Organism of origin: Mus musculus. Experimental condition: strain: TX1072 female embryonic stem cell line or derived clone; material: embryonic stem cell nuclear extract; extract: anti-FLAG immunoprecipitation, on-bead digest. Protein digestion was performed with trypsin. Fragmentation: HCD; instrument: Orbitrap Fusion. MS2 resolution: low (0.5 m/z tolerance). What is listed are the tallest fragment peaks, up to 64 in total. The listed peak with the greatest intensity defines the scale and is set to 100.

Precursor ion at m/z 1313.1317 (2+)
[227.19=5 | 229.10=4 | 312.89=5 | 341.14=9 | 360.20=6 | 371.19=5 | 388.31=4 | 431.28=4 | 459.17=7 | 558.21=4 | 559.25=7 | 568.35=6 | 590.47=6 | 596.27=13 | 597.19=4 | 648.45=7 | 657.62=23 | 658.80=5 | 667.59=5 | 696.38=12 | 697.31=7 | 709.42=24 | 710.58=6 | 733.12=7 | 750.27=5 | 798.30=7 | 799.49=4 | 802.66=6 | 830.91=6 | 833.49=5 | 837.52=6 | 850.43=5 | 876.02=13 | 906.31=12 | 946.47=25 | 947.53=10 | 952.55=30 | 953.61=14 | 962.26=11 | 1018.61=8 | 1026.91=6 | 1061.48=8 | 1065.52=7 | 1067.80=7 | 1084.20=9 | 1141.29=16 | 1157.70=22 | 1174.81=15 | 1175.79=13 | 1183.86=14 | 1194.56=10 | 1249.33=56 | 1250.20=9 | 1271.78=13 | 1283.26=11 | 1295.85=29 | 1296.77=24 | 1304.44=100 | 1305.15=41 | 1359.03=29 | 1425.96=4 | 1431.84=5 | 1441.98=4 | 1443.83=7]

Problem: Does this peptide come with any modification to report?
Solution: None to report.

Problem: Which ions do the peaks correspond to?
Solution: a3 at 360.20, b3-NH3 at 371.19, b3 at 388.31, b4 at 459.17, y5 at 559.25, a5 at 568.35, b5 at 596.27, b5 isotope at 597.19, b6 at 709.42, b6 isotope at 710.58, y8 at 946.47, y8 isotope at 947.53, b8 at 952.55, b8 isotope at 953.61, y9 at 1061.48, b9 at 1065.52, y18 2+ at 1084.20, y10-NH3 at 1157.70, y10 or y20-H2O 2+ at 1174.81, y20 2+ at 1183.86, b10 at 1194.56, y21 2+ at 1249.33, p-H2O 2+ at 1304.44, y12 at 1431.84

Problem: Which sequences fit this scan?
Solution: KMQAHIQDLEEQLDEEEGARQK
Certainty: 99%